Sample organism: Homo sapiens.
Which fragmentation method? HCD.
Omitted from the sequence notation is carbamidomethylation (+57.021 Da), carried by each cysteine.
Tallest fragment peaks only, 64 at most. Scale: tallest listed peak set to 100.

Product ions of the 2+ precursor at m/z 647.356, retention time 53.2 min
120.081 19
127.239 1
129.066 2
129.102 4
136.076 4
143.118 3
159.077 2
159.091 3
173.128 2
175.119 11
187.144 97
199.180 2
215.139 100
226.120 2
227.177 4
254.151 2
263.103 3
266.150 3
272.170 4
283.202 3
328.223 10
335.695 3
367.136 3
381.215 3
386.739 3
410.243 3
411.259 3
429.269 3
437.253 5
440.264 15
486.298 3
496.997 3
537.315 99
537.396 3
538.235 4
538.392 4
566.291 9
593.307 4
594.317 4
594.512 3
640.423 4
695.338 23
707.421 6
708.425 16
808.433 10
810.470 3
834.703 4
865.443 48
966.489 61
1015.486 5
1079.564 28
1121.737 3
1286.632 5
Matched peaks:
mz,ion
175.119,y1 +R
437.253,y3 +YV
566.291,y4 +E
695.338,y5 +E
808.433,y6 +L
865.443,y7 +G
966.489,y8 +T
1079.564,y9 +I
215.139,b2 +TL
328.223,b3 +I
429.269,b4 +T
486.298,b5 +G
411.259,b4-H2O
187.144,a2
159.077,TG internal
199.180,LI-CO internal
227.177,LI internal
136.076,immonium Y
Best match: TLITGLEEYVR [99%]
Modified residues: none | Formula: C58H96N14O19 | Calculated mass: 1292.6976 Da | Matched intensity: 63% | Backbone bonds with an ion: 8 of 10 | Source protein: Large proline-rich protein BAG6 (BAG6, P46379) | Location: 810-820 | Species: Homo sapiens